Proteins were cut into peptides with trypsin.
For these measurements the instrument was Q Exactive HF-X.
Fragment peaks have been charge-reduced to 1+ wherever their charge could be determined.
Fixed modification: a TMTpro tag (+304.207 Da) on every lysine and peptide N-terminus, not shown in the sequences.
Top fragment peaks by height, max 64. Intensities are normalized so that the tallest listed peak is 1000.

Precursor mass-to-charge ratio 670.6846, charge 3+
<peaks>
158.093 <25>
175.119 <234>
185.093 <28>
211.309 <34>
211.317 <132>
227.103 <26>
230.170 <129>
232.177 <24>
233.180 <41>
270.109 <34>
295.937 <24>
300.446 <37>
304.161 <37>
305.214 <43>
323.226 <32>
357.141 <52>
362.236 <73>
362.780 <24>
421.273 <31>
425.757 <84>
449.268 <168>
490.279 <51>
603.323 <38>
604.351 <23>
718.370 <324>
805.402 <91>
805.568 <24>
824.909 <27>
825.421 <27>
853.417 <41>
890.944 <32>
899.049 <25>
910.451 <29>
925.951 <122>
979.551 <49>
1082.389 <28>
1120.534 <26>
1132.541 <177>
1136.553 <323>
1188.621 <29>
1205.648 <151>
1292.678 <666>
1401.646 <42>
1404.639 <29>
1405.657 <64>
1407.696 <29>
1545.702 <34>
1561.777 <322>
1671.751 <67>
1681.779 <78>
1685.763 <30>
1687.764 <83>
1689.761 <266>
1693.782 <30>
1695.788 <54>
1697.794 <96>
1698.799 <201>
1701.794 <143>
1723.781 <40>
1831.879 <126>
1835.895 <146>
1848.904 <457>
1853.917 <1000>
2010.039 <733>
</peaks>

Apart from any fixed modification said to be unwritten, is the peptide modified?
None to report.

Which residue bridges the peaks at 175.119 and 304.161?
Observed 129.042, residue mass 129.043, matched to glutamate (E).

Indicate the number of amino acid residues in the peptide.
13 amino acid residues.

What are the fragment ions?
y1-NH3 = 158.093 | y1 = 175.119 | PGD internal = 270.109 | y2 = 304.161 | intact tag = 305.214 | SPGD internal = 357.141 | b1 = 362.236 | a2 = 421.273 | y4++ = 425.757 | b2 = 449.268 | y5++ = 490.279 | y7++ = 603.323 | b5 = 718.370 | b6 = 805.402 | y12++ = 824.909 | y5 = 979.551 | y7-NH3 = 1188.621 | y7 = 1205.648 | y8 = 1292.678 | y9 = 1407.696 | y11 = 1561.777 | precursor = 2010.039

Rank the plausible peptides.
GSPGDSPEENKER
Assignment confidence: 0.99

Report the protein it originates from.
Myosin light chain kinase 3 (MYLK3, Q32MK0), residues 151 to 163.

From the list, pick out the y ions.
y1, y2, y4, y5, y7, y8, y9, y11 and y12.

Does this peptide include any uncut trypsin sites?
1, after K11.